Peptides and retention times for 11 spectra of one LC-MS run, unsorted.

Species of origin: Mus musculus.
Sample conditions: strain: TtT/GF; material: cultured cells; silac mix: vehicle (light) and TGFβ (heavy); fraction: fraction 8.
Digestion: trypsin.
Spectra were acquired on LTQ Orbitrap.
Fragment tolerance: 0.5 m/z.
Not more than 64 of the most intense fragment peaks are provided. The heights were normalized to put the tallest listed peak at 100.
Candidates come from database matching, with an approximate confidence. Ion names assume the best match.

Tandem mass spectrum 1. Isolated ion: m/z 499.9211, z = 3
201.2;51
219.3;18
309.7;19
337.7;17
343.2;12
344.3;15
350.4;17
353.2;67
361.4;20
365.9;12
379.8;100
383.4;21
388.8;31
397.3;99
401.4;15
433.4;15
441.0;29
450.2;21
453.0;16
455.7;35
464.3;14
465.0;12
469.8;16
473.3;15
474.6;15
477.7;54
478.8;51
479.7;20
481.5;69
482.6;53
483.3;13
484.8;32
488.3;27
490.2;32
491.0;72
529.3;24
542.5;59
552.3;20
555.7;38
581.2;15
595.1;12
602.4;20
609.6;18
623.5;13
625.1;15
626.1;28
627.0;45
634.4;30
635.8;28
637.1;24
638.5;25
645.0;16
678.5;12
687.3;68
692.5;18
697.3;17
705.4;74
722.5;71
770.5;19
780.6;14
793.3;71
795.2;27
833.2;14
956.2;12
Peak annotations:
397.3,b8^2
705.4,y5
722.5,b7
793.3,b8
542.5,y4
201.2,a2
388.8,y6^2
635.8,y11^2
529.3,b10^2
552.3,b5
595.1,b11^2
Putative peptide: DIVHSGLAYTMER(+6)
Certainty: very high, 99%
Elution time: 53.0 minutes

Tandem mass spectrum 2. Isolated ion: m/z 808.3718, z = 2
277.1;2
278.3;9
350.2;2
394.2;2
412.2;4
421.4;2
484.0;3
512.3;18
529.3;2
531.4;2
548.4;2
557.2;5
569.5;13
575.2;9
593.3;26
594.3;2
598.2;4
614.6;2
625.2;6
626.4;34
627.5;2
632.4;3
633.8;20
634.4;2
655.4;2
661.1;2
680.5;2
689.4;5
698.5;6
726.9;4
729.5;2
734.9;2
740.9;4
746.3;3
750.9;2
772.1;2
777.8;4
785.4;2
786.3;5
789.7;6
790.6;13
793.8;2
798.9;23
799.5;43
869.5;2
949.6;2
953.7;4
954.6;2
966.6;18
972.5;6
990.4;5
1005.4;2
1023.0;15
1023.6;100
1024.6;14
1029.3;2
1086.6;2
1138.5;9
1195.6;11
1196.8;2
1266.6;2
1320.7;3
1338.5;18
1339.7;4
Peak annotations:
1023.6,y10
799.5,p-H2O^2
626.4,y6
593.3,b6
633.8,y13^2
966.6,y9
1338.5,b14
512.3,y4
1024.6,y10 13C
569.5,y5
1195.6,y12
278.3,y2
575.2,b6-H2O
1138.5,y11
972.5,b10-H2O
698.5,y14^2
990.4,b10
786.3,b9-H2O
726.9,y15^2
1339.7,b14 13C
632.4,b7-H2O
1320.7,b14-H2O
484.0,y9^2
1266.6,y13
594.3,b6 13C
1086.6,b12-H2O
627.5,y6 13C
Putative peptide: YGEAGDGPGWGGPHPR(+6)
Certainty: very high, 99%
Elution time: 26.8 minutes

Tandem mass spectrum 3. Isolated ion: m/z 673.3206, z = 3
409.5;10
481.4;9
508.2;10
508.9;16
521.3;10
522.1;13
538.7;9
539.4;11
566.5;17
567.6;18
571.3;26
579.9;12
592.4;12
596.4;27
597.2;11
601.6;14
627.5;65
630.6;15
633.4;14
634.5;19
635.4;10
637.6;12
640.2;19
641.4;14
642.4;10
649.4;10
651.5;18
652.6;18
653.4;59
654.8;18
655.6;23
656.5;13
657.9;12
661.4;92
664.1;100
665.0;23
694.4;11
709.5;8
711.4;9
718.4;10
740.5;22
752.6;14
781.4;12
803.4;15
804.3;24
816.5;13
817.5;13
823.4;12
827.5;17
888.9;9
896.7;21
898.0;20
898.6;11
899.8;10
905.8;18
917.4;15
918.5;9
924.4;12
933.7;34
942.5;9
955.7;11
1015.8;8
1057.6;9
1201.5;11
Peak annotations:
653.4,y6
933.7,b19^2
596.4,b12^2
740.5,y7
898.0,b18^2
640.2,b13^2
905.8,y18^2
827.5,y8
601.6,y12^2
1201.5,y12
718.4,b7
409.5,b8^2
538.7,b11^2
1057.6,y10
481.4,b10^2
942.5,y9
Putative peptide: AHPPMIAVGSDDSSPNSMAK(+6)
Certainty: very high, 99%
Elution time: 32.6 minutes

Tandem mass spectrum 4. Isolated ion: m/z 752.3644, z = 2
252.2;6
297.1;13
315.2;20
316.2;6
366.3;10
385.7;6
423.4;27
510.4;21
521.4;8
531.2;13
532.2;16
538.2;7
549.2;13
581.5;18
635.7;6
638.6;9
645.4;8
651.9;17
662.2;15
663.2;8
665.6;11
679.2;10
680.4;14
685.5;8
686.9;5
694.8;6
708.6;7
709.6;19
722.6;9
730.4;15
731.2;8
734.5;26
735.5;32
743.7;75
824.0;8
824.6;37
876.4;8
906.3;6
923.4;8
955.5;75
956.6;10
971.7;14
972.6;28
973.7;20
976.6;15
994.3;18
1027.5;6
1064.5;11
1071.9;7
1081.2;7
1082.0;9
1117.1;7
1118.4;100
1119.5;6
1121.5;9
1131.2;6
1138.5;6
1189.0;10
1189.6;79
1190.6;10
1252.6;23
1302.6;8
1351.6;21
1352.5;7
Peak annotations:
1118.4,y10
1189.6,y11
743.7,p-H2O^2
955.5,y9
824.6,y8
423.4,y4
1252.6,b12
1351.6,b13
510.4,y5
315.2,b3
709.6,y7
581.5,y6
994.3,b9
651.9,y12^2
532.2,b5-NH3
662.2,b6-H2O
976.6,b9-H2O
680.4,b6
549.2,b5
531.2,b5-H2O
297.1,b3-H2O
1064.5,b10-NH3
956.6,y9 13C
1190.6,y11 13C
366.3,y3
1121.5,b11-NH3
521.4,a5
923.4,b8
1302.6,y12
1352.5,b13 13C
906.3,b8-NH3
252.2,y2
1119.5,y10 13C
1138.5,b11
Putative peptide: NSIAYMDQASGNVK(+6)
Certainty: very high, 99%
Elution time: 30.6 minutes

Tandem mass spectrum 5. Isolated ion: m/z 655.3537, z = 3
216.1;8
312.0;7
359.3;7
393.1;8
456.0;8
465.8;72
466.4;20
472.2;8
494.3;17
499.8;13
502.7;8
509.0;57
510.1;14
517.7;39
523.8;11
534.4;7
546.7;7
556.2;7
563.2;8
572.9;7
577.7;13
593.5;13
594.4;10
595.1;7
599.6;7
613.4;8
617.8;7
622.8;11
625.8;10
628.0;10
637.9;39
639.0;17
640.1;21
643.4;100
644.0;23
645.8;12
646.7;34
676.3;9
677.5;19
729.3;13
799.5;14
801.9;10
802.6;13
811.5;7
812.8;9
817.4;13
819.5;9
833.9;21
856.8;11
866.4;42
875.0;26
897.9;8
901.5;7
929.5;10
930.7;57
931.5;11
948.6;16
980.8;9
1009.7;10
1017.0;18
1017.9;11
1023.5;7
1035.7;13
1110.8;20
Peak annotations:
509.0,b10-H2O^2
930.7,y8
517.7,b10^2
875.0,y16^2
677.5,y5
931.5,y8 13C
801.9,y15^2
676.3,b6
216.1,b2
563.2,b5
Putative peptide: NTFAEITGLSPGVTYLFK(+6)
Certainty: very high, 99%
Elution time: 92.6 minutes

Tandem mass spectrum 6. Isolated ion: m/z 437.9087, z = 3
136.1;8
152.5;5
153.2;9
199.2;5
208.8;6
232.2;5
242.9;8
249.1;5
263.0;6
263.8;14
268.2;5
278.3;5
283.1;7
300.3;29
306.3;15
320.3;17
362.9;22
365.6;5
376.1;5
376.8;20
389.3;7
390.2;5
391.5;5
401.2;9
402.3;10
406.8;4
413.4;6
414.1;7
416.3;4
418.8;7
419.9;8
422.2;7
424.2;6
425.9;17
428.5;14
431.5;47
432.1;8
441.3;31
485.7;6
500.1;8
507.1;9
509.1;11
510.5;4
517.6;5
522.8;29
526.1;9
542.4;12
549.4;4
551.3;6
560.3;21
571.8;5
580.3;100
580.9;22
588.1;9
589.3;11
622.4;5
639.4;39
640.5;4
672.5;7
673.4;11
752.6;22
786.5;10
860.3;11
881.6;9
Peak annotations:
580.3,b9^2
431.5,y3
639.4,b5
441.3,b7^2
522.8,b8^2
300.3,b2
752.6,b6
560.3,y4
376.8,b6^2
320.3,b5^2
263.8,b4^2
542.4,y4-H2O
673.4,y5
786.5,y6
881.6,b7
153.2,y1
507.1,y8^2
588.1,y9^2
413.4,y3-H2O
622.4,b5-NH3
268.2,y2
199.2,b3^2
640.5,b5 13C
Putative peptide: HR(+6)PELIEYDK(+6)
Certainty: very high, 99%
Elution time: 24.8 minutes

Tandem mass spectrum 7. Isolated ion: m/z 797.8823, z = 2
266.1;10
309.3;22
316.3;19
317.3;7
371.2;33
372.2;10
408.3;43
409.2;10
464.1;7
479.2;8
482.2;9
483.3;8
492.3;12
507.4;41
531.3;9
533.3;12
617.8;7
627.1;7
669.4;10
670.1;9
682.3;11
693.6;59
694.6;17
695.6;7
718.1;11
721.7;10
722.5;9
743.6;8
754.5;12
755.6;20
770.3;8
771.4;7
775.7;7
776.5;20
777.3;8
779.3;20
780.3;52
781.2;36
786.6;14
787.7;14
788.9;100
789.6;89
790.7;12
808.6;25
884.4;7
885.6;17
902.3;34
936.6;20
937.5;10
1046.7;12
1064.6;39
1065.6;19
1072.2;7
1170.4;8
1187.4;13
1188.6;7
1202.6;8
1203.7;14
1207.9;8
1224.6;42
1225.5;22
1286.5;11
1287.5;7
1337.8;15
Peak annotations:
788.9,p-H2O^2
693.6,y5
408.3,y3
1224.6,y9
507.4,y4
1064.6,y8
902.3,b7
371.2,b3
808.6,y6
1225.5,y9 13C
309.3,y2
936.6,y7
1065.6,y8 13C
694.6,y5 13C
1337.8,y10
1187.4,b9
1046.7,y8-H2O
1286.5,b10
718.1,y11^2
937.5,y7 13C
669.4,y10^2
372.2,b3 13C
409.2,y3 13C
531.3,b4
770.3,b6-NH3
1170.4,b9-NH3
1287.5,b10 13C
1188.6,b9 13C
884.4,b7-H2O
Putative peptide: C(cam)PLC(cam)QQDWVVQR(+6)
Certainty: very high, 99%
Elution time: 48.2 minutes

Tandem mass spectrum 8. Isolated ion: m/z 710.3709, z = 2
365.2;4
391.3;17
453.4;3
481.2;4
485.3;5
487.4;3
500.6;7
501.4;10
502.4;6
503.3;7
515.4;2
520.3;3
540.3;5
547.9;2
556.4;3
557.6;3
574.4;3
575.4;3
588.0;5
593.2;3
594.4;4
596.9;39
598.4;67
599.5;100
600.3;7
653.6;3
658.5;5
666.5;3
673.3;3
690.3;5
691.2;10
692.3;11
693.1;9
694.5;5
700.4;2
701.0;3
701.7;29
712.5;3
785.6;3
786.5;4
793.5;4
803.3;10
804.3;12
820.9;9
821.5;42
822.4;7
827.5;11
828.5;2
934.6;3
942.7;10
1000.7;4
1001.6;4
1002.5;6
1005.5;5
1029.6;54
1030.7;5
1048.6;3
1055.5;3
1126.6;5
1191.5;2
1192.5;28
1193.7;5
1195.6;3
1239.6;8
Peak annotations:
599.5,y5
1029.6,y9
821.5,b7
596.9,y10^2
701.7,p-H2O^2
1192.5,y10
391.3,b3
804.3,b7-NH3
827.5,y7
691.2,b6-NH3
803.3,b7-H2O
942.7,y8
1239.6,b11
600.3,y5 13C
822.4,b7 13C
1126.6,b10
1193.7,y10 13C
1030.7,y9 13C
485.3,y4-NH3
690.3,b6-H2O
365.2,y3
1055.5,b9
593.2,b5
712.5,y6
828.5,y7 13C
Putative peptide: NLYSDDIPHALR(+6)
Certainty: very high, 99%
Elution time: 45.8 minutes

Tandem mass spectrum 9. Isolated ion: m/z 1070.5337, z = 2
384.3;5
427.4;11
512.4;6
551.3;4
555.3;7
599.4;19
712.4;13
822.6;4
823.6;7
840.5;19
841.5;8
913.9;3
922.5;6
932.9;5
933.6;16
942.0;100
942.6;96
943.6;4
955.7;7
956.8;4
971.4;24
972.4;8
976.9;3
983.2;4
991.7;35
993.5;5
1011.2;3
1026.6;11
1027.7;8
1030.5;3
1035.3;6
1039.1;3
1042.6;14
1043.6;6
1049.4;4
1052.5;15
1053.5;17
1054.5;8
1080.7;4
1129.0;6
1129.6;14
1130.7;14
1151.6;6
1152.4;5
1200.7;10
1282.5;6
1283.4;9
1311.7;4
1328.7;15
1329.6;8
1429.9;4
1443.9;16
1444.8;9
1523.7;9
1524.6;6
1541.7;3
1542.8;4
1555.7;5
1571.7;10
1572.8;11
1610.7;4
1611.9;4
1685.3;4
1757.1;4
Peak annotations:
942.0,y17^2
991.7,y18^2
971.4,y8
840.5,y7
599.4,y5
1443.9,y13
1328.7,y12
1042.6,y9
1129.6,y10
712.4,y6
1572.8,y14 13C
1571.7,y14
1200.7,y11
1523.7,b15-H2O
1444.8,y13 13C
841.5,y7 13C
972.4,y8 13C
1329.6,y12 13C
823.6,y7-NH3
922.5,b9-H2O
1151.6,b12-H2O
1524.6,b15-H2O 13C
512.4,y4
1043.6,y9 13C
1035.3,y19^2
1152.4,b12-H2O 13C
993.5,b10-H2O
384.3,y3
1311.7,y12-NH3
551.3,b6-H2O
822.6,y7-H2O
1542.8,b15 13C
1611.9,b16-NH3
1080.7,b11-H2O
1541.7,b15
Putative peptide: ASVPTIQDQASAMQLSQC(cam)AK(+6)
Certainty: very high, 99%
Elution time: 52.9 minutes

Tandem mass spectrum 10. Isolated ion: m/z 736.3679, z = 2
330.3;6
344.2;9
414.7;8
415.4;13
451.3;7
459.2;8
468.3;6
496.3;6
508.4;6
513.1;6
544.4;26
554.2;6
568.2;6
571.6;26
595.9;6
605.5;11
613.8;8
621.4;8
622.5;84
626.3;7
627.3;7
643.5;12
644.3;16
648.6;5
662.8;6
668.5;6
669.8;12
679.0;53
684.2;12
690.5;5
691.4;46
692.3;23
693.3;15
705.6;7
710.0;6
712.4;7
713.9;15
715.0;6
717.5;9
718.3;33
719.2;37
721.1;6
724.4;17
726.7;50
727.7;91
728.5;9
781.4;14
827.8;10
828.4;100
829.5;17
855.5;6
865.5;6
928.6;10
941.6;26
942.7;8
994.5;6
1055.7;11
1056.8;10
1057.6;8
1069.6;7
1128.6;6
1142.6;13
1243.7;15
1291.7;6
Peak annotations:
828.4,y6
727.7,p-H2O^2
622.5,y10^2
679.0,y11^2
691.4,y5
941.6,y7
544.4,y4
692.3,y5 13C
829.5,y6 13C
644.3,b6
1243.7,y10
781.4,b7
415.4,y3
1142.6,y9
1055.7,y8
928.6,b8
344.2,y2
942.7,y7 13C
414.7,y6^2
1057.6,b9
626.3,b6-H2O
330.3,b3
1291.7,b11
1128.6,b10
Putative peptide: DITSNIHFEAYR(+6)
Certainty: very high, 99%
Elution time: 51.8 minutes

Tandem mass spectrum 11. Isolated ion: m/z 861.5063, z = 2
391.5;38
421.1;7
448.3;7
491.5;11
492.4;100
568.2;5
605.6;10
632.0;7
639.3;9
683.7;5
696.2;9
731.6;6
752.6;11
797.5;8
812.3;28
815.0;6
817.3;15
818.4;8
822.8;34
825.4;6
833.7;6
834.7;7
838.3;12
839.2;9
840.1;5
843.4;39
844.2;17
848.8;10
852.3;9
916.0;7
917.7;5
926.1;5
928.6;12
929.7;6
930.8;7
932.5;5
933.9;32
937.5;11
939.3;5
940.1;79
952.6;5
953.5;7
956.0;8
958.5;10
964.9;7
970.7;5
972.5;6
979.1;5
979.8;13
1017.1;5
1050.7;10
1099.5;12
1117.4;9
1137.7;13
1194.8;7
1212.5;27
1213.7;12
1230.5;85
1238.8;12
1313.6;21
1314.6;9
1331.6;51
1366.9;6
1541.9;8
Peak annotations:
492.4,y4
1230.5,b11
1331.6,b12
391.5,y3
979.8,y8
1137.7,y10
1099.5,b10-H2O
1238.8,y11
752.6,y6
605.6,y5
1050.7,y9
797.5,y14^2
1541.9,b14
953.5,b9-NH3
1366.9,y12
731.6,y13-H2O^2
952.6,b9-H2O
970.7,b9
Putative peptide: ELIQTSALNFLTPLR(+6)
Certainty: high, 90%
Elution time: 91.3 minutes